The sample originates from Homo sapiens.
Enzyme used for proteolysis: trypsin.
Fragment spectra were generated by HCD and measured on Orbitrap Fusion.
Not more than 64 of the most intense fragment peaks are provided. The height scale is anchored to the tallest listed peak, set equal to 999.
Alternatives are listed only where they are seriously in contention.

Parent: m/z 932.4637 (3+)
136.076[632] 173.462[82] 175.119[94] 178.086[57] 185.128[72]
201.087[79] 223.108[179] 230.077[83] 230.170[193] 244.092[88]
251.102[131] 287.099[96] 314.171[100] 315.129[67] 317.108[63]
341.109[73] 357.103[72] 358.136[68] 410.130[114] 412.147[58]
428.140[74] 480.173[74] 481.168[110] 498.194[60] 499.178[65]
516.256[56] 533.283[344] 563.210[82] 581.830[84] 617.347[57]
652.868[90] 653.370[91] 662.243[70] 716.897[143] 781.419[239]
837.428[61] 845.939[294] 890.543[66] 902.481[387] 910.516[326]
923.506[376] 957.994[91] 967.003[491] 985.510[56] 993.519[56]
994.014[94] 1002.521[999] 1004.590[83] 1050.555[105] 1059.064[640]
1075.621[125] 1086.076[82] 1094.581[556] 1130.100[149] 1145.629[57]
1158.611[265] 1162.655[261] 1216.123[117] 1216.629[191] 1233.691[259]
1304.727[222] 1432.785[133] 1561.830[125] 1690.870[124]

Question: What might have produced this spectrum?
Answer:
1. YSNDGAALAELEEQAASANK[TMT6plex]PNFR	99%

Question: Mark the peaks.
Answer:
136.076	immonium Y
175.119	y1
185.128	internal AL
201.087	internal AE
223.108	a2
230.077	internal ND
230.170	tag ion
244.092	internal DGA
251.102	b2
287.099	internal NDG
314.171	internal LAE
315.129	internal DGAA
317.108	internal SND
358.136	internal NDGA
480.173	b4
516.256	y4-NH3
533.283	y4
581.830	y8++
617.347	y9++
652.868	y10++
653.370	y10++ iso1
662.243	b7-NH3
716.897	y11++
781.419	y12++
837.428	y13-NH3++
845.939	y13++
890.543	y5
902.481	y14++
957.994	y15-H2O++
967.003	y15++
993.519	y16-H2O++
994.014	y16-NH3++
1002.521	y16++
1004.590	y6
1050.555	y17-NH3++
1059.064	y17++
1075.621	y7
1086.076	y18-NH3++
1094.581	y18++
1130.100	y19++
1145.629	y8-NH3
1158.611	y20++
1162.655	y8
1216.123	y21++
1216.629	y21++ iso1
1233.691	y9
1304.727	y10
1432.785	y11
1561.830	y12
1690.870	y13